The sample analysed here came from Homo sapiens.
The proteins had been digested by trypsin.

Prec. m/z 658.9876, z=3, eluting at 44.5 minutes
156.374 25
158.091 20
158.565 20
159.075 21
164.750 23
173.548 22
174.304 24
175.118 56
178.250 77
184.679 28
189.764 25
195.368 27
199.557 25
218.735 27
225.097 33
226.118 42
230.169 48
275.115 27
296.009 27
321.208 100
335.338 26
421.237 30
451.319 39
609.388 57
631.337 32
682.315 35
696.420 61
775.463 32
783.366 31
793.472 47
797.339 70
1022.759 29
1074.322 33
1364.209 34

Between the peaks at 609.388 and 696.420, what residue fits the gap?
The gap comes to 87.032. The residue that fits is serine (S), residue mass 87.032.

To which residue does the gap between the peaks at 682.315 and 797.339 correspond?
That is a gap of 115.024, so it matches aspartate (D) (residue mass 115.027).

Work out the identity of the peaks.
451.319  y1 +K[+304.2071]
609.388  y3 +GT
696.420  y4 +S
793.472  y5 +P
225.097  b2 +HS
682.315  b6
797.339  b7 +D
775.463  y5-18

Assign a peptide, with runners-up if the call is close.
HSQTIDDPQC[+57.0215]PSGTK[+304.2071]
Confidence: near certain, 99%

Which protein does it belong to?
Collagen alpha-1(IV) chain (COL4A1, P02462), residues 1451 to 1465.

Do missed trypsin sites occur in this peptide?
Zero.